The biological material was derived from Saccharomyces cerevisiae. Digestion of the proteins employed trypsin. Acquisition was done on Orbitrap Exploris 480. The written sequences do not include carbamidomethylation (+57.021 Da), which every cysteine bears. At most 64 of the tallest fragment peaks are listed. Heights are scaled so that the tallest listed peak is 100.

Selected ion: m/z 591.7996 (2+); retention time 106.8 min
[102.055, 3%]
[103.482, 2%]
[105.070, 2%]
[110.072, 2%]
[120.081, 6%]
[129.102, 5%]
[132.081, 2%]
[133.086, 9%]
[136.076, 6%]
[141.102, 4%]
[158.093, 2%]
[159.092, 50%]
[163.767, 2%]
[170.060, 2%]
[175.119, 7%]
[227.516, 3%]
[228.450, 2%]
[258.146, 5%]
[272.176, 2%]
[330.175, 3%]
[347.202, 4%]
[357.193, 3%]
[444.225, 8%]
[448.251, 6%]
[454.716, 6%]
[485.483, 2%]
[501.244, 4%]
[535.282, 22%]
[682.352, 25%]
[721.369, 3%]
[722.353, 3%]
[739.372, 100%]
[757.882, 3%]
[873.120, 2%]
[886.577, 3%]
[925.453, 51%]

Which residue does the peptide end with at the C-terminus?
Arginine, i.e. R.

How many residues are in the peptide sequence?
11 residues long.

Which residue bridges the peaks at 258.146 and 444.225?
The distance between the peaks is 186.079, which fits the residue mass of tryptophan (W), 186.079.

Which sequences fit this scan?
SGLWGFSTATR
How sure: confident

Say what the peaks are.
739.372: y7; 925.453: y8; 159.092: immonium W; 682.352: y6; 535.282: y5; 444.225: b4; 175.119: y1; 120.081: immonium F; 454.716: y8-17^2; 448.251: y4; 258.146: b3; 501.244: b5; 347.202: y3; 721.369: y7-18; 722.353: y7-17; 357.193: int GLW; 330.175: y3-17; 158.093: y1-17

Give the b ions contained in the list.
b3, b4 and b5.